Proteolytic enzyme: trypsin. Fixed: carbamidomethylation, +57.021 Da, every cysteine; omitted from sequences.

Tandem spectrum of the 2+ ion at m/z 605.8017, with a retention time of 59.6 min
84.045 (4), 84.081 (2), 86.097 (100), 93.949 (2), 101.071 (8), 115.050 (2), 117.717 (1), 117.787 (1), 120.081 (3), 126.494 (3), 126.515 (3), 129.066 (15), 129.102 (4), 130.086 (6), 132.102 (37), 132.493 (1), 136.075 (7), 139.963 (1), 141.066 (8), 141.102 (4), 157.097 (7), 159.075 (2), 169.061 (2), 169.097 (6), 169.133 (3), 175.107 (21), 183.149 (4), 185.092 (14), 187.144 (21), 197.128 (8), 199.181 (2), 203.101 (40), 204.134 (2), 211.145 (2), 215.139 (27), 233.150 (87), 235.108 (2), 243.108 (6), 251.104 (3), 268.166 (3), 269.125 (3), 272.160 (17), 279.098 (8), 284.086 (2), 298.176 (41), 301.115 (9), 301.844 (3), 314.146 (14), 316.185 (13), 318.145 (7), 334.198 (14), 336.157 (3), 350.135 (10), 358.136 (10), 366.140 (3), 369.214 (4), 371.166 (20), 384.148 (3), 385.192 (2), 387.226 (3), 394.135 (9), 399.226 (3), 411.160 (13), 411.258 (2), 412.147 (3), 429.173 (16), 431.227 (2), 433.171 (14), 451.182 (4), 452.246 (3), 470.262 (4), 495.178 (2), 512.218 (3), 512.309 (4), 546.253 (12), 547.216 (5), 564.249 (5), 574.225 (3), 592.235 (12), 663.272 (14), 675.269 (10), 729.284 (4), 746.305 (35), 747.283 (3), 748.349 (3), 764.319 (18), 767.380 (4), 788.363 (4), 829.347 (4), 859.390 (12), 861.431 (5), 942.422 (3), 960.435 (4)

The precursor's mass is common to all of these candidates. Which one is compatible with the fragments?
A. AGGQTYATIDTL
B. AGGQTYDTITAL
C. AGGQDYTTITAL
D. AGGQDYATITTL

D
Tally of matched b and y ions: 4 for A, 3 for B, 5 for C and 9 for D.

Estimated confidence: 99%
Marked peaks: {"132.102": "y1 +L", "233.150": "y2 +T", "334.198": "y3 +T", "129.066": "b2 +AG", "314.146": "b4 +GQ", "429.173": "b5 +D", "592.235": "b6 +Y", "663.272": "b7 +A", "764.319": "b8 +T", "215.139": "y2-H2O", "316.185": "y3-H2O", "411.160": "b5-H2O", "412.147": "b5-NH3", "574.225": "b6-H2O", "746.305": "b8-H2O", "859.390": "b9-H2O", "960.435": "b10-H2O", "101.071": "a2", "115.050": "int(GG)", "175.107": "int(TT-CO)", "185.092": "int(TT-H2O)", "203.101": "int(TT)", "235.108": "int(YA)", "243.108": "int(GGQ)", "251.104": "int(DY-CO)", "279.098": "int(DY)", "301.115": "int(GQD)", "318.145": "int(YAT-H2O)", "336.157": "int(YAT)", "350.135": "int(DYA)", "358.136": "int(GGQD)", "387.226": "int(ATIT)", "451.182": "int(DYAT)", "84.045": "immonium Q-NH3", "86.097": "immonium L/I", "136.075": "immonium Y"}